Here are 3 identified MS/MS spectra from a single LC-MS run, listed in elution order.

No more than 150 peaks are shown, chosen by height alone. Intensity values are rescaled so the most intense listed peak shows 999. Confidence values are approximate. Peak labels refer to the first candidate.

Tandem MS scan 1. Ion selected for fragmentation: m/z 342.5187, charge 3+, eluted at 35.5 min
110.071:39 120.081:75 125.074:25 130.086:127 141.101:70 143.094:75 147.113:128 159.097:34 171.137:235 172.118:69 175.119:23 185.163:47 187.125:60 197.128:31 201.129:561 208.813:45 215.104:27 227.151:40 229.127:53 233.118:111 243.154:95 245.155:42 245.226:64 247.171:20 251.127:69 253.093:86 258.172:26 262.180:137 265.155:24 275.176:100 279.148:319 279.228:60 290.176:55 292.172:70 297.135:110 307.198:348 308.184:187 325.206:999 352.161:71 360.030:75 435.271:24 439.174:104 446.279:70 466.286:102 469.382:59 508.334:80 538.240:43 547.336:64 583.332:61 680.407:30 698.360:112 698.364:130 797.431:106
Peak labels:
m/z 147.11: y1
m/z 446.28: y3
m/z 583.33: y4
m/z 292.17: y4²⁺
m/z 698.36: y5
m/z 797.43: y6
m/z 130.09: y1-NH3
m/z 110.07: H immonium
Peptide call: DLVDHWIK (good, 90%)
Mods: none
Chemical formula: C48H72N12O13
Calculated mass: 1024.5342 Da

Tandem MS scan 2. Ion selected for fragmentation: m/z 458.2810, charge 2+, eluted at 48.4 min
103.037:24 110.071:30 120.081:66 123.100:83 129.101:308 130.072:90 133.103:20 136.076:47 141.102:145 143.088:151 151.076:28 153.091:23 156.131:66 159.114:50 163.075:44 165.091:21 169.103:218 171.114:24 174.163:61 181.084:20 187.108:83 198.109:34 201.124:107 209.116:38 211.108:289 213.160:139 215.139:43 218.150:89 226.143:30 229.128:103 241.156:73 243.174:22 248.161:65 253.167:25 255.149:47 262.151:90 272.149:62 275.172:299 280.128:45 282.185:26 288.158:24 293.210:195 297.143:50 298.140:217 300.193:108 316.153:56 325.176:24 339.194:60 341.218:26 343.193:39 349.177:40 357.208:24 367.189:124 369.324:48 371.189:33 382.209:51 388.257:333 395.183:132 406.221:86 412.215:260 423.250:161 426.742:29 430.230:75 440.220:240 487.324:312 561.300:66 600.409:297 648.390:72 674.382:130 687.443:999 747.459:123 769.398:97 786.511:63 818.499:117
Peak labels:
m/z 218.15: y2
m/z 275.17: y3
m/z 388.26: y4
m/z 487.32: y5
m/z 600.41: y6
m/z 687.44: y7
m/z 786.51: y8
m/z 316.15: b3
m/z 129.10: y1-H2O
m/z 211.11: b2-H2O
m/z 298.14: b3-H2O
m/z 201.12: a2
m/z 288.16: a3
m/z 300.19: internal VSL
m/z 341.22: internal VIGA
Peptide call: (ac)-SVSLVIGAK (firm, 99%)
Mods: acetylation on the N-terminus
Chemical formula: C41H74N10O13
Calculated mass: 914.5437 Da

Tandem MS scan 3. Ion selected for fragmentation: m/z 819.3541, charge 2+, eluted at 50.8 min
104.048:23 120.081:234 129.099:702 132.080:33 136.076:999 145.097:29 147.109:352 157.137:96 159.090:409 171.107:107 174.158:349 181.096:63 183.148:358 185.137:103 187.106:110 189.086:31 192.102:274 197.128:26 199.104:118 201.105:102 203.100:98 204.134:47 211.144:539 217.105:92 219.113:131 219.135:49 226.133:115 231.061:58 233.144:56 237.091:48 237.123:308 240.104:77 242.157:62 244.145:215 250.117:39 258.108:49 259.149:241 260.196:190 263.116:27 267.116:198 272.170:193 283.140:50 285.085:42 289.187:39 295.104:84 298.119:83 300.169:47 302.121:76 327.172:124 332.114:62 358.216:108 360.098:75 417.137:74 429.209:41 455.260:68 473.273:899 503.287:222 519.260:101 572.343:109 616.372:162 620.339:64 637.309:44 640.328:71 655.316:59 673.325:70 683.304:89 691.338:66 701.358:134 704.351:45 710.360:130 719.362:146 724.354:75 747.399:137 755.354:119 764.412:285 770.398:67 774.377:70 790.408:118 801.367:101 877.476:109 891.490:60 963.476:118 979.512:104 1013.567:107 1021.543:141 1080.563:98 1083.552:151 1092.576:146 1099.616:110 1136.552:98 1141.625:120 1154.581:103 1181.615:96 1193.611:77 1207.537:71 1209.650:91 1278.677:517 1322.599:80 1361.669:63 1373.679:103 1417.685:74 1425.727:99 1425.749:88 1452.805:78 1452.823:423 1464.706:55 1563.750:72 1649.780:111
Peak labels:
m/z 289.19: y3
m/z 473.27: y5
m/z 572.34: y6
m/z 963.48: y9
m/z 1207.54: y11
m/z 1322.60: y12
m/z 358.22: y4-H2O
m/z 455.26: y5-H2O
m/z 298.12: b2-H2O
m/z 120.08: F immonium
m/z 159.09: W immonium
Peptide call: (ac)-SWDDEDFEVPSAAK (good, 90%)
Mods: acetylation on the N-terminus
Chemical formula: C72H100N16O28
Calculated mass: 1636.6893 Da

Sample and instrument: The digesting enzyme was trypsin.